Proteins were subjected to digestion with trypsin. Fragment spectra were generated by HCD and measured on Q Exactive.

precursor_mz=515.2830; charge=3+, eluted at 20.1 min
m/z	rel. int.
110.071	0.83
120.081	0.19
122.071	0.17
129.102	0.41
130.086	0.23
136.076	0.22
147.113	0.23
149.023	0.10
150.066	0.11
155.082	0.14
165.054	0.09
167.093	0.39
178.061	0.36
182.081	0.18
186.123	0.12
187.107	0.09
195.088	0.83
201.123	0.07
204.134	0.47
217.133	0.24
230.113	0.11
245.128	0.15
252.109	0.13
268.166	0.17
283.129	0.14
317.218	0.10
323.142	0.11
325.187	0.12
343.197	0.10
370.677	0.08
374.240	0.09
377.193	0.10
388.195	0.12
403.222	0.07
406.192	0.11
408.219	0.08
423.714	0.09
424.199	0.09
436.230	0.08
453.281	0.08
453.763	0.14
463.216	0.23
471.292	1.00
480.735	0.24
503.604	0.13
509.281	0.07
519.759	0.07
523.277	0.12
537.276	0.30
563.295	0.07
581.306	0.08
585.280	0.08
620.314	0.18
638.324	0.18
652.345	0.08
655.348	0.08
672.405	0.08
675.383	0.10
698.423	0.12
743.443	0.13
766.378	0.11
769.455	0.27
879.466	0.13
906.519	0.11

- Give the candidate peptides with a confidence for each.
  1) GHGATLTHANIPGLGK (prob. 0.99)

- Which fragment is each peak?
  471.29 y5
110.07 immonium H
195.09 b2
204.13 y2
129.10 y1-18
167.09 a2
537.28 b6
769.46 y8
480.74 b10^2+
130.09 y1-17
147.11 y1
620.31 b7-18
638.32 b7
268.17 internal IPG
155.08 internal PG
453.76 y9^2+
252.11 b3
325.19 internal NIP
388.20 b8^2+
186.12 y2-18
698.42 y7
323.14 b4
906.52 y9
230.11 internal GAT
343.20 internal GATL
317.22 y3
675.38 y14^2+
374.24 y4
424.20 b5
187.11 y2-17
423.71 b9^2+
436.23 internal HANI
509.28 parent-18^3+

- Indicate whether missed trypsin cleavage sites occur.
  It has none.

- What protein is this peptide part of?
  Attacin-C (AttC, Q95NH6), residues 175 to 190 (not unique: other genes encoding it, 1).

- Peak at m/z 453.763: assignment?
  The peak at m/z 453.763 is assigned to y9^2+, which represents the last 9 residues (HANIPGLGK), charge 2+.